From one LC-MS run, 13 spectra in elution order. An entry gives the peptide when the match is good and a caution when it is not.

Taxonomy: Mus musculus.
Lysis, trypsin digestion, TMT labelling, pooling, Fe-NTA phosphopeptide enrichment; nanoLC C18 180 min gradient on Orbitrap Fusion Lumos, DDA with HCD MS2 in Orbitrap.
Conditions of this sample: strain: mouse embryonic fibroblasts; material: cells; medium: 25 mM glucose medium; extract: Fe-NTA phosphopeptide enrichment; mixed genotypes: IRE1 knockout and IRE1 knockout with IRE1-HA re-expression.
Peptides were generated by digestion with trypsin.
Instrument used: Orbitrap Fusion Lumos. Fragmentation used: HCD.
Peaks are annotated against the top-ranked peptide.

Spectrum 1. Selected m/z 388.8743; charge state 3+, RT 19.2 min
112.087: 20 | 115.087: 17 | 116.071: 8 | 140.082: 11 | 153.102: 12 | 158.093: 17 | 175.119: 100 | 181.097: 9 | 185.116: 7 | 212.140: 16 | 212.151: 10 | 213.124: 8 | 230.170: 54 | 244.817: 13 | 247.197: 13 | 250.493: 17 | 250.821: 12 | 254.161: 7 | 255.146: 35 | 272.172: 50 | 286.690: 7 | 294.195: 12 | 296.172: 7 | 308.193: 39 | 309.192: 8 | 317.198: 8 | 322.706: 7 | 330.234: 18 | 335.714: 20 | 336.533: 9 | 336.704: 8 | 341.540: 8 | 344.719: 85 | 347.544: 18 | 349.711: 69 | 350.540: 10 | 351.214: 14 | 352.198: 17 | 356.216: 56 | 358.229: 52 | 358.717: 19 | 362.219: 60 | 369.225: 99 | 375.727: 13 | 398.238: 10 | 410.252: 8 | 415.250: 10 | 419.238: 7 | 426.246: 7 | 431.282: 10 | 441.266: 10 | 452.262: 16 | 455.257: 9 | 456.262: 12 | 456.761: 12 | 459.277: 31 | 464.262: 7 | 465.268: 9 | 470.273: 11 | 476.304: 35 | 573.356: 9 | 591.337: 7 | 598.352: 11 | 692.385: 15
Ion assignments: y1 (175.119); y2 (272.172); y3 (369.225); y3 2+ (185.116); b1 (358.229); b2 (459.277); b3 2+ (308.193); y1-NH3 (158.093); y2-H2O (254.161); y2-NH3 (255.146); y3-H2O (351.214); y3-NH3 (352.198); y4-H3PO4 (452.262); b2-H2O (441.266); b3-NH3 (598.352); b4-H3PO4 2+ (349.711); b5-H3PO4 2+ (398.238); a1 (330.234); a2 (431.282); prec-H3PO4 3+ (356.216); imm R-NH3 (112.087); whole tag (230.170)
Peptide: (tmt)-QTRT(ph)PPR (99%)
Mods: a TMT 6/10/11-plex tag on the N-terminus and phosphorylation on T4; Molecular formula: C43[13C]4H83N15[15N]O16P; Error: -0.4 ppm; Protein match: Zinc finger CCCH domain-containing protein 18 (Zc3h18, Q0P678)

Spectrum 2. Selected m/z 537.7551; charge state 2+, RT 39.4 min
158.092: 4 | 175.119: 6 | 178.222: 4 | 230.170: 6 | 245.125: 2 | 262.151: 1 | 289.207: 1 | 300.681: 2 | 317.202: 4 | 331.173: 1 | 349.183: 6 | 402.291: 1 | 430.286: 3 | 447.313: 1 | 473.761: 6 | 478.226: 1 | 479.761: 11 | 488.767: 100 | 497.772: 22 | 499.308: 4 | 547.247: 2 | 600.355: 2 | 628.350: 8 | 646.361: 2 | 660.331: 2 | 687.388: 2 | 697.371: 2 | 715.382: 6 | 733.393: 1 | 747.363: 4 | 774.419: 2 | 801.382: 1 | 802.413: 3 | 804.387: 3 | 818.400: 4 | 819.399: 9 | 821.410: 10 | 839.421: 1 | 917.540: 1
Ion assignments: y1 (175.119); y2 (262.151); y3 (349.183); y4 (478.226); b1 (317.202); b2 (430.286); y1-NH3 (158.092); y2-NH3 (245.125); y3-H2O (331.173); y5-H3PO4 (547.247); y6-H3PO4 (660.331); b3-H3PO4 (499.308); b4-H3PO4 (628.350); b5-H3PO4 (715.382); b6-H3PO4 (802.413); a1 (289.207); a2 (402.291); prec-H3PO4 2+ (488.767); whole tag (230.170)
Peptide: (tmt)-SIS(ph)ESSR (95%)
Mods: a TMT 6/10/11-plex tag on the N-terminus and phosphorylation on S3; Molecular formula: C37[13C]4H73N11[15N]O19P; Error: -0.1 ppm; Protein match: Pinin (Pnn, O35691)

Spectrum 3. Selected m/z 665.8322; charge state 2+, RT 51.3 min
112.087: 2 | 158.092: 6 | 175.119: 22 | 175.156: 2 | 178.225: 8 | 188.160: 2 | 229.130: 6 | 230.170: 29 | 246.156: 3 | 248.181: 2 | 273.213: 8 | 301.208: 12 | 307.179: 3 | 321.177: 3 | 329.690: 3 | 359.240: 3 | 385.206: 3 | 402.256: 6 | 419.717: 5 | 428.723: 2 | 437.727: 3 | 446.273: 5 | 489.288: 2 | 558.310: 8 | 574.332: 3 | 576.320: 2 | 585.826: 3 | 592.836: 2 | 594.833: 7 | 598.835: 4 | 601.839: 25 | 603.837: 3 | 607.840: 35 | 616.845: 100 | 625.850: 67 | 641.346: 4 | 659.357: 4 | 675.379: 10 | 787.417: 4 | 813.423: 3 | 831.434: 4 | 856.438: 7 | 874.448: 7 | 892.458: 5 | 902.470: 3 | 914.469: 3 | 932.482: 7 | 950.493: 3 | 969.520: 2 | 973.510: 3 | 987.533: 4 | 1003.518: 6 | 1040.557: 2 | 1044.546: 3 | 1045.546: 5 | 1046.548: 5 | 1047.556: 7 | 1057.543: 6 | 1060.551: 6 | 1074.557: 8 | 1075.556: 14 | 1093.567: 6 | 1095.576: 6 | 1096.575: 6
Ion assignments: y1 (175.119); y2 (246.156); y3 (359.240); y4 (446.273); y5 (574.332); y6 (675.379); b1 (301.208); b2 (402.256); b3 (489.288); y1-NH3 (158.092); y2-NH3 (229.130); y8-H3PO4 (831.434); y9-H3PO4 (932.482); b4-H3PO4 (558.310); b5-H3PO4 (659.357); b6-H3PO4 (787.417); b7-H3PO4 (874.448); b8-H3PO4 (987.533); a1 (273.213); prec-H3PO4 2+ (616.845); imm R-NH3 (112.087); whole tag (230.170)
Peptide: (tmt)-ATSS(ph)TQSLAR (85%) / (tmt)-ATSST(ph)QSLAR (15%)
Positional isomers that this scan does not fully resolve.
Mods: a TMT 6/10/11-plex tag on the N-terminus and phosphorylation on S4; Molecular formula: C48[13C]4H93N15[15N]O22P; Error: +0.4 ppm; Protein match: Nuclear mitotic apparatus protein 1 (Numa1, E9Q7G0)

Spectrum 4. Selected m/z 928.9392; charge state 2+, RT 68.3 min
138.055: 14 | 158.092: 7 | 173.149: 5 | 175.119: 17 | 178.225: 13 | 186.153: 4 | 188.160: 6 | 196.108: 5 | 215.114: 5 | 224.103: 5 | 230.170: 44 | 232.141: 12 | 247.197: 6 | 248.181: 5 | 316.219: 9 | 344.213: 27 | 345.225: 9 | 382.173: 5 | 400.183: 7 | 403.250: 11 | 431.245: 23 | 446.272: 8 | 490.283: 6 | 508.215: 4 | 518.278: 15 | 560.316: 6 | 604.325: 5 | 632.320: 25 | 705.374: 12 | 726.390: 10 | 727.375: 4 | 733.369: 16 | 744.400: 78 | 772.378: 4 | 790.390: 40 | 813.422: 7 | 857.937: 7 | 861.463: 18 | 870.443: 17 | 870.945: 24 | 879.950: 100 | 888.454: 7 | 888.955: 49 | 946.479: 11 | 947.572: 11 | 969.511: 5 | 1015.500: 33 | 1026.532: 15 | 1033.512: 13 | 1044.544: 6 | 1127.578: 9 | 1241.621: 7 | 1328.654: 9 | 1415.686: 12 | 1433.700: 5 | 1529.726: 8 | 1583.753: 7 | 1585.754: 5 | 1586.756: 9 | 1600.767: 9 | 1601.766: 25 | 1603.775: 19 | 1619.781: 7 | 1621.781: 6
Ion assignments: y1 (175.119); y2 (232.141); y3 (345.225); y4 (446.272); y5 (560.316); y7 (744.400); b1 (344.213); b2 (431.245); b3 (518.278); b4 (632.320); b5 (733.369); b6 (790.390); b8 (946.479); y1-NH3 (158.092); y2-NH3 (215.114); y7-H2O (726.390); y7-NH3 (727.375); y8-H3PO4 (813.422); y9-H3PO4 (870.443); y10-H3PO4 (969.511); y11-H3PO4 (1026.532); y12-H3PO4 (1127.578); y13-H3PO4 (1241.621); y14-H3PO4 (1328.654); y15-H3PO4 (1415.686); b6-H2O (772.378); b9-H3PO4 (1015.500); a1 (316.219); a2 (403.250); a3 (490.283); a4 (604.325); a5 (705.374); prec-H3PO4 2+ (879.950); PSNT internal (400.183); whole tag (230.170)
Peptide: (tmt)-NSSNTGVGS(ph)PSNTIGR (95%) / (tmt)-NSSNTGVGSPS(ph)NTIGR (5%)
Positional isomers that this scan does not fully resolve.
Mods: a TMT 6/10/11-plex tag on the N-terminus and phosphorylation on S9; Molecular formula: C68[13C]4H123N23[15N]O31P; Error: +0.6 ppm; Protein match: CLIP-associating protein 1 (Clasp1, Q80TV8)

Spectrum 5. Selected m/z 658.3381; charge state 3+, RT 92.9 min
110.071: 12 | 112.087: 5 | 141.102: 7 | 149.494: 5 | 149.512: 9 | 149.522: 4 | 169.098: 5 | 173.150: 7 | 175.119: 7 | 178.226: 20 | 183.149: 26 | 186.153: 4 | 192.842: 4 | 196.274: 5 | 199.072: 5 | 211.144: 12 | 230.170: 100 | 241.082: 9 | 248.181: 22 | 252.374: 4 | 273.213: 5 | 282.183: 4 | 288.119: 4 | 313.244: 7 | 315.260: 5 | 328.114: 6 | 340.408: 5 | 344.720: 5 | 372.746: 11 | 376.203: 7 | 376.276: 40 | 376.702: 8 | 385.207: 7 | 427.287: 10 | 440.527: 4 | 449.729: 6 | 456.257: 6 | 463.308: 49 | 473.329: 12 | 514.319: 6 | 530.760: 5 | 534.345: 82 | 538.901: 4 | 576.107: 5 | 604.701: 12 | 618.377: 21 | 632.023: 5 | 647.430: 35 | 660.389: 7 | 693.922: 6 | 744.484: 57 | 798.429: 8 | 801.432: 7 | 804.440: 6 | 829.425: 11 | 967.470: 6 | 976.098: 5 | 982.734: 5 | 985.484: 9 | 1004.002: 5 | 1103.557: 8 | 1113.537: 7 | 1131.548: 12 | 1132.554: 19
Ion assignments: y1 (376.276); y2 (463.308); y3 (534.345); y4 (647.430); y5 (744.484); y5 2+ (372.746); y9-NH3 2+ (693.922); b2-H3PO4 (241.082); b3-H3PO4 (328.114); b6-H3PO4 (829.425); b9-H3PO4 (1131.548); PLA internal (282.183); K(tmt)SSQ internal (660.389); whole tag (230.170)
Peptide: (ac)-S(ph)ESGSK(tmt)SSQPLASK(tmt) (30%) / (ac)-SES(ph)GSK(tmt)SSQPLASK(tmt) (25%) / (ac)-SESGSK(tmt)S(ph)SQPLASK(tmt) (15%) / (ac)-SESGS(ph)K(tmt)SSQPLASK(tmt) (10%)
Positional isomers that this scan does not fully resolve.

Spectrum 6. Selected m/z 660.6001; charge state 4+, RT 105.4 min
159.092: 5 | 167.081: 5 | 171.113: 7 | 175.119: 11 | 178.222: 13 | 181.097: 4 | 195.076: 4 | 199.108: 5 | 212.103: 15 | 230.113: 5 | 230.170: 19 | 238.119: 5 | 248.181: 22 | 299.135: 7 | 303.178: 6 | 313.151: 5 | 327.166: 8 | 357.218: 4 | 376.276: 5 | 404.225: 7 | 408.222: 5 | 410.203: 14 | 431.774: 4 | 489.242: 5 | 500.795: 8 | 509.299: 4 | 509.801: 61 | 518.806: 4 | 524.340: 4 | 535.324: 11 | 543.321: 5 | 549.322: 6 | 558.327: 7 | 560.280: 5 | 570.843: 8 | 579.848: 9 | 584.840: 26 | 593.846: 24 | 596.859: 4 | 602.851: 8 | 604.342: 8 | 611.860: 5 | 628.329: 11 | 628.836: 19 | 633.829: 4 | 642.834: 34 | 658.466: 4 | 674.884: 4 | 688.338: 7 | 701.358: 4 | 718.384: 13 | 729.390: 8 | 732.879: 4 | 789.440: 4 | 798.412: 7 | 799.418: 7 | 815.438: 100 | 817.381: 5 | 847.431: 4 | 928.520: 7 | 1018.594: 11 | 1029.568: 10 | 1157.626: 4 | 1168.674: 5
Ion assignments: y1 (175.119); y2 (303.178); y3 (404.225); y5 (604.342); y6 (718.384); y7 (815.438); y7 2+ (408.222); y8 (928.520); y9 (1029.568); y10 (1157.626); b4 2+ (431.774); b8 2+ (642.834); y6-NH3 (701.358); y7-NH3 (798.412); b6-H3PO4 (1018.594); b6-H3PO4 2+ (509.801); b7-H3PO4 2+ (558.327); b8-H3PO4 2+ (593.846); b8-H2O 2+ (633.829); b10-H2O 2+ (732.879); b12-H2O 2+ (847.431); PT-CO internal (171.113); PT-H2O internal (181.097); PT internal (199.108); PN internal (212.103); TQ internal (230.113); PNS internal (299.135); PTQ internal (327.166); whole tag (230.170); y7-NH3 isotope (799.418)
Peptide: (tmt)-K(tmt)STSSS(ph)PAPTQTLPNSITQR (70%) / (tmt)-K(tmt)STSS(ph)SPAPTQTLPNSITQR (20%)
Positional isomers that this scan does not fully resolve.
Protein match: Treacle protein (Tcof1, O08784)

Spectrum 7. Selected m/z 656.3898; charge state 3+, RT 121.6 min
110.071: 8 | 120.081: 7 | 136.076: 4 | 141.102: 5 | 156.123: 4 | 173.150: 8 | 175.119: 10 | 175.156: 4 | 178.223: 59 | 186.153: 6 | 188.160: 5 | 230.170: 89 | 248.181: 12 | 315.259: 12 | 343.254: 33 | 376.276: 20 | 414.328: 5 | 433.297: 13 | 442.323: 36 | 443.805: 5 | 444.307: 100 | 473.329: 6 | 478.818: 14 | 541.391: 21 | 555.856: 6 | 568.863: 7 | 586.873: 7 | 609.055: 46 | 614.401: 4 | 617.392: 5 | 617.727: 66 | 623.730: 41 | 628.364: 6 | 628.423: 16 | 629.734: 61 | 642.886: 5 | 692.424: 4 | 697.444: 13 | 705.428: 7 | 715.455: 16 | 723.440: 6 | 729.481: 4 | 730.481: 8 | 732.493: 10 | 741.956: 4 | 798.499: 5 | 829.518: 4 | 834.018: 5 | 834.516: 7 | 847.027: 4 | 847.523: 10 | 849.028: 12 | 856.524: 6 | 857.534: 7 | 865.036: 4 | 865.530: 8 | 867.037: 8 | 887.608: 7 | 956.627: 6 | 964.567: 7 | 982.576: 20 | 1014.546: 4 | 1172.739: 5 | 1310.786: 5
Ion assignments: y1 (376.276); y2 (433.297); y4 (887.608); y4 2+ (444.307); b1 (343.254); b2 (442.323); b3 (541.391); b4 (628.423); b5 (715.455); y5-H3PO4 (956.627); y5-H3PO4 2+ (478.818); b5-H2O (697.444); b8-H3PO4 (982.576); a1 (315.259); a2 (414.328); prec-H3PO4 3+ (623.730); whole tag (230.170)
Peptide: (tmt)-LVVSSPTS(ph)PK(tmt)GK(tmt) (90%) / (tmt)-LVVSS(ph)PTSPK(tmt)GK(tmt) (5%)
Positional isomers that this scan does not fully resolve.
Mods: a TMT 6/10/11-plex tag on the N-terminus, phosphorylation on S8, a TMT 6/10/11-plex tag on K10 and a TMT 6/10/11-plex tag on K12; Molecular formula: C77[13C]12H155N17[15N]3O26P; Error: +0.2 ppm; Protein match: Pleckstrin homology domain-containing family M member 1 (Plekhm1, Q7TSI1)

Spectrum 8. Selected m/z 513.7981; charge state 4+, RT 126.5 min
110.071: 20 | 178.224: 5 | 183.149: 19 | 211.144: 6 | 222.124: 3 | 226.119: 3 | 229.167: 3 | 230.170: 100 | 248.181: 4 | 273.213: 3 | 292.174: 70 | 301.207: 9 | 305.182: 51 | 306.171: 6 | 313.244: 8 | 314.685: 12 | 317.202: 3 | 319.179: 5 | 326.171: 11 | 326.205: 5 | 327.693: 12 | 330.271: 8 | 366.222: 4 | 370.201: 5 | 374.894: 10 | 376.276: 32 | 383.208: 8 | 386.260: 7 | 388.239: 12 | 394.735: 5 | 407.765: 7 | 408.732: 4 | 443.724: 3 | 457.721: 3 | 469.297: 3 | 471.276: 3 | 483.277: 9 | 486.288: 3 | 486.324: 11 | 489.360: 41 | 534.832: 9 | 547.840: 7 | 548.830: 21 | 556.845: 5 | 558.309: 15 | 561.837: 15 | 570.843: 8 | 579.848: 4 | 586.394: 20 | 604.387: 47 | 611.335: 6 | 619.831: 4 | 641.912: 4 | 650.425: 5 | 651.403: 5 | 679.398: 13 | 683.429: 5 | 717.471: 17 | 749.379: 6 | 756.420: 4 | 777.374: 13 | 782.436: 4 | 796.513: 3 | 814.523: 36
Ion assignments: y1 (376.276); y2 (489.360); y3 (604.387); y4 (717.471); y5 (814.523); y5 2+ (407.765); y6 2+ (586.394); y7 2+ (650.425); b1 (301.207); b2 (388.239); b7 2+ (619.831); y5-H2O (796.513); y7-NH3 2+ (641.912); b3-H2O (471.276); b4-H3PO4 (558.309); b7-H3PO4 2+ (570.843); a1 (273.213); PLD internal (326.171); K(tmt)PLD internal (683.429); whole tag (230.170)
Peptide: (tmt)-ASTS(ph)PQK(tmt)PLDLK(tmt) (85%) / (tmt)-AST(ph)SPQK(tmt)PLDLK(tmt) (15%)
Positional isomers that this scan does not fully resolve.
Mods: a TMT 6/10/11-plex tag on the N-terminus, phosphorylation on S4, a TMT 6/10/11-plex tag on K7 and a TMT 6/10/11-plex tag on K12; Molecular formula: C80[13C]12H158N18[15N]3O28P; Error: -0.2 ppm; Protein match: Nuclear receptor corepressor 2 (Ncor2, Q9WU42)

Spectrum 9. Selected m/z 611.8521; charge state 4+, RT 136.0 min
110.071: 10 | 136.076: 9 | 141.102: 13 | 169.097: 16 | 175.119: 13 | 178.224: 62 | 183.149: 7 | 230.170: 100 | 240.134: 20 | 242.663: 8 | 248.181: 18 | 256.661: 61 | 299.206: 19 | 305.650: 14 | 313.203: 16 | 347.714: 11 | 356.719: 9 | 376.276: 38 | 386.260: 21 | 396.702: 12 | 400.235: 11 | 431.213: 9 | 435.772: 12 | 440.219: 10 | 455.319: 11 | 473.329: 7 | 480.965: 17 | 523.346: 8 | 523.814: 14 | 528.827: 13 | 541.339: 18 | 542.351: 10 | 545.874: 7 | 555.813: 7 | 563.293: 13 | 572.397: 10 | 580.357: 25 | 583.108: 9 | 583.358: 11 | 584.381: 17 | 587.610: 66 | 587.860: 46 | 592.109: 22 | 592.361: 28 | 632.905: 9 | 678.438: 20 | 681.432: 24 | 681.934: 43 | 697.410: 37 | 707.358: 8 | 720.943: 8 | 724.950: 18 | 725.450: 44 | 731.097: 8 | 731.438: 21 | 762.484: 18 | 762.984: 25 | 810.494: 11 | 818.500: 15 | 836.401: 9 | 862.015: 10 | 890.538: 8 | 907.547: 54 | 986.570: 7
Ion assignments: y1 (376.276); y2 (523.346); y4 (697.410); y5 (810.494); y6 (907.547); y7 2+ (632.905); y8 2+ (681.432); y9 2+ (724.950); b3 2+ (305.650); y3-H2O (592.361); b3-H3PO4 2+ (256.661); b4-H3PO4 2+ (313.203); b5-H3PO4 2+ (356.719); b5-H2O 2+ (396.702); b6-H3PO4 2+ (400.235); b6-H2O 2+ (440.219); SPK(tmt) internal (542.351); whole tag (230.170)
Peptide: (tmt)-RGS(ph)ISSVSPK(tmt)PLSSFK(tmt) (99%)
Mods: a TMT 6/10/11-plex tag on the N-terminus, phosphorylation on S3, a TMT 6/10/11-plex tag on K10 and a TMT 6/10/11-plex tag on K16; Molecular formula: C98[13C]12H186N24[15N]3O32P; Error: -0.6 ppm; Protein match: Denticleless protein homolog (Dtl, Q3TLR7)

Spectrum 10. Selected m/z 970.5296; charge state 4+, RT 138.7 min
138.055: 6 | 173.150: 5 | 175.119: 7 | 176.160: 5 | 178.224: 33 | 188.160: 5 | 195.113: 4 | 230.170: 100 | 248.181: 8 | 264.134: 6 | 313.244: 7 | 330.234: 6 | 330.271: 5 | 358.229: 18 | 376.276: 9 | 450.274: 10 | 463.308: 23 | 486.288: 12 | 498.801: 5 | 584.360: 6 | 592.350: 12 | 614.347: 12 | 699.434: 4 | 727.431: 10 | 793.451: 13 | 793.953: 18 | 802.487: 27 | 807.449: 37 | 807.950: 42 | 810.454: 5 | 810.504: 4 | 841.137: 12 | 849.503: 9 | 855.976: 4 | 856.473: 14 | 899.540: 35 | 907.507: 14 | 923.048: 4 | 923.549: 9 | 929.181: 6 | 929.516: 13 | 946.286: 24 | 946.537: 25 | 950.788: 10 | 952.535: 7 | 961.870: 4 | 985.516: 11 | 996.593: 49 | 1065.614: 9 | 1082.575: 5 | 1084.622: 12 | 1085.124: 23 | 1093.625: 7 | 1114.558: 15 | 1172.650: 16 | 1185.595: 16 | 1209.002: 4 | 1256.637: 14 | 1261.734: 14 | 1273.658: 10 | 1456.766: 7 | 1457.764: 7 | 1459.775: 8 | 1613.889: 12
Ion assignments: y1 (376.276); y2 (463.308); y3 (592.350); y5 (802.487); y6 (899.540); y6 2+ (450.274); y7 (996.593); y7 2+ (498.801); b1 (358.229); b2 (486.288); b3 (614.347); b4 (727.431); b5 (856.473); b6 (985.516); b7 (1114.558); b8 (1185.595); b9 (1256.637); b10 (1613.889); b10 2+ (807.449); b11 2+ (855.976); y8-H3PO4 (1065.614); y10-H3PO4 (1261.734); y13-H3PO4 2+ (923.048); y16-H3PO4 2+ (1084.622); a1 (330.234); a4 (699.434); PP internal (195.113); PEK(tmt) internal (584.360); PEPEK(tmt) internal (810.454); PPEPEK(tmt) internal (907.507); whole tag (230.170); b10 2+ isotope (807.950); y13-H3PO4 2+ isotope (923.549); y16-H3PO4 2+ isotope (1085.124)
Peptide: (tmt)-QQQLEEEAAK(tmt)PPEPEK(tmt)PVS(ph)PPPIESK(tmt) (99%)
Mods: a TMT 6/10/11-plex tag on the N-terminus, a TMT 6/10/11-plex tag on K10, a TMT 6/10/11-plex tag on K16, phosphorylation on S19 and a TMT 6/10/11-plex tag on K26; Molecular formula: C159[13C]16H285N36[15N]4O55P; Error: +0.1 ppm; Protein match: Nuclear receptor corepressor 2 (Ncor2, Q9WU42)

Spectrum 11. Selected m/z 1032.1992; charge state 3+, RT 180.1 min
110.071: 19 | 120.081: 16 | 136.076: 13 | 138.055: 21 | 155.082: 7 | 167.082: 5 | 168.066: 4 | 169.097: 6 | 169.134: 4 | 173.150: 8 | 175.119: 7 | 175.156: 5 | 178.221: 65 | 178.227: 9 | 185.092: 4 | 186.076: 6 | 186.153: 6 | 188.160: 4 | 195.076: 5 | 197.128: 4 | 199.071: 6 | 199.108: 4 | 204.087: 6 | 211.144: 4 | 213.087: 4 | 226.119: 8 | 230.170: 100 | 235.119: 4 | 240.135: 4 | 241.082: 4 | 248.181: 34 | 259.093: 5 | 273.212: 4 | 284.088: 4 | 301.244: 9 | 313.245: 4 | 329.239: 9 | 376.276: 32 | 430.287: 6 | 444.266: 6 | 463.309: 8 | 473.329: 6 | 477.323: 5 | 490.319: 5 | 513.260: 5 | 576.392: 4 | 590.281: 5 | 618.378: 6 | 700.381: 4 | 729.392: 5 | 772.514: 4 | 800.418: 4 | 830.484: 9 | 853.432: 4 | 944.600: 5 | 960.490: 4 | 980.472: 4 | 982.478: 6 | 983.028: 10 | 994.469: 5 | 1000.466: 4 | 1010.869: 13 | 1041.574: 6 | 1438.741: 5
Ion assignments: y1 (376.276); y2 (463.309); y3 (576.392); b1 (329.239); b2 (430.287); b5 (853.432); b6 (982.478); b14 2+ (994.469); y5-CH4SO (772.514); y7-CH4SO (944.600); a1 (301.244); prec-CH4SO 3+ (1010.869); imm F (120.081); imm Y (136.076); whole tag (230.170)
Peptide: (tmt)-VTYMEEERNFTTEQVTAM(ox)LLSK(tmt) (90%)
Mods: a TMT 6/10/11-plex tag on the N-terminus, oxidation on M18 and a TMT 6/10/11-plex tag on K22; Molecular formula: C129[13C]8H222N30[15N]2O44S2; Error: -0.3 ppm; Protein match: Heat shock 70 kDa protein 4 (Hspa4, Q61316)

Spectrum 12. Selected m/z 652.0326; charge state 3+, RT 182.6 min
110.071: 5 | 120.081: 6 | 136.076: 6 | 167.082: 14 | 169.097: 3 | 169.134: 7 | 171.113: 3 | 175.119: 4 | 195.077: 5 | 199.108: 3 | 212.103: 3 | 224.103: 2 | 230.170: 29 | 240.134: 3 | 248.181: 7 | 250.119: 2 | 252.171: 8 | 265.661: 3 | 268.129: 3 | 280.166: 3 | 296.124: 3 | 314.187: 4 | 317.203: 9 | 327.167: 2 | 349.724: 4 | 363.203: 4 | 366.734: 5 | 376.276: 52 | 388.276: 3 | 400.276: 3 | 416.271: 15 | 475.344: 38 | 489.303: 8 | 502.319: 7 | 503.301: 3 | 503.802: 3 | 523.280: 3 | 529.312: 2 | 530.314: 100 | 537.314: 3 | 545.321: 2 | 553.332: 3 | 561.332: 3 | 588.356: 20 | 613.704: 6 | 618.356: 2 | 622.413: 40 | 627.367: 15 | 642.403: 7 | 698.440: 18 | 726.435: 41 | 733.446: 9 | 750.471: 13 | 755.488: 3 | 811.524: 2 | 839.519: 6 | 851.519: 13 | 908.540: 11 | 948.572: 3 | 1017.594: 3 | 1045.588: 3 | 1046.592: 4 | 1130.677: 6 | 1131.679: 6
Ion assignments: y1 (376.276); y2 (475.344); y3 (622.413); y4 (750.471); y5 (851.519); y6 (948.572); b1 (317.203); b2 (416.271); b3 (530.314); b4 (627.367); b5 (726.435); b6 (839.519); y4-NH3 (733.446); y7-H3PO4 (1017.594); y8-H3PO4 (1130.677); b7-H3PO4 (908.540); a2 (388.276); a3 (502.319); a5 (698.440); a6 (811.524); PT-CO internal (171.113); PT internal (199.108); NP internal (212.103); PTQ internal (327.167); imm F (120.081); whole tag (230.170); y8-H3PO4 isotope (1131.679)
Peptide: (tmt)-SVNPVLS(ph)PTQFVK(tmt) (99%)
Mods: a TMT 6/10/11-plex tag on the N-terminus, phosphorylation on S7 and a TMT 6/10/11-plex tag on K13; Molecular formula: C81[13C]8H147N18[15N]2O26P; Error: +0.9 ppm; Protein match: Abnormal spindle-like microcephaly-associated protein homolog (Aspm, Q8CJ27)

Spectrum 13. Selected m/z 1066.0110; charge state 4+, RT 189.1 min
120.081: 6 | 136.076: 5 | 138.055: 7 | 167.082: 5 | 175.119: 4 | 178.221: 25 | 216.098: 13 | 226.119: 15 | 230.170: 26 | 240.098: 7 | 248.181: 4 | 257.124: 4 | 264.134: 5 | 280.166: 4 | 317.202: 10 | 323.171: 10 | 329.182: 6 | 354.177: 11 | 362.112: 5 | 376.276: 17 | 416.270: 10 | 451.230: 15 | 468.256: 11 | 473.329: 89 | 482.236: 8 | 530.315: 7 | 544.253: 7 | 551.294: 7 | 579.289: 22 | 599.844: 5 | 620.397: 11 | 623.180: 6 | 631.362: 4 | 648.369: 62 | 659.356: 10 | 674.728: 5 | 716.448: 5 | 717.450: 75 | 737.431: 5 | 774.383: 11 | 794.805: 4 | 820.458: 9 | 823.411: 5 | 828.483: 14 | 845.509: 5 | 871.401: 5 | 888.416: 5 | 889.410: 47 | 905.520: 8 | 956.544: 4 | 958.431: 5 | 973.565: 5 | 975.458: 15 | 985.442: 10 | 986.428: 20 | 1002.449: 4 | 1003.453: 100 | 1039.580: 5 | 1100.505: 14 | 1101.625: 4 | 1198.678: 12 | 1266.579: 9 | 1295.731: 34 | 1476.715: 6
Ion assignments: y1 (376.276); y2 (473.329); y3 (620.397); y4 (717.450); y5 (845.509); y6 (973.565); y7 (1101.625); y8 (1198.678); y8 2+ (599.844); y9 (1295.731); y9 2+ (648.369); b1 (317.202); b2 (416.270); b3 (530.315); b4 (659.356); b5 (774.383); b6 (889.410); b7 (1003.453); b8 (1100.505); y5-NH3 (828.483); y6-NH3 (956.544); b6-H2O (871.401); b7-H2O (985.442); b7-NH3 (986.428); b10-H3PO4 (1266.579); b12-H3PO4 (1476.715); a4 (631.362); a7 (975.458); SQ internal (216.098); QP internal (226.119); QQ internal (257.124); QPP internal (323.171); ISQ internal (329.182); PQQ internal (354.177); PPS(ph) internal (362.112); QPPQ internal (451.230); PQQQ internal (482.236); PPQQQ internal (579.289); imm F (120.081); whole tag (230.170)
Peptide: (tmt)-SVNEDDNPPS(ph)PIGGDM(ox)MDSLISQLQPPQQQPFPK(tmt) (45%) / (tmt)-SVNEDDNPPS(ph)PIGGDMM(ox)DSLISQLQPPQQQPFPK(tmt) (45%)
Positional isomers that this scan does not fully resolve.
Protein match: Mediator of RNA polymerase II transcription subunit 14 (Med14, A2ABV5)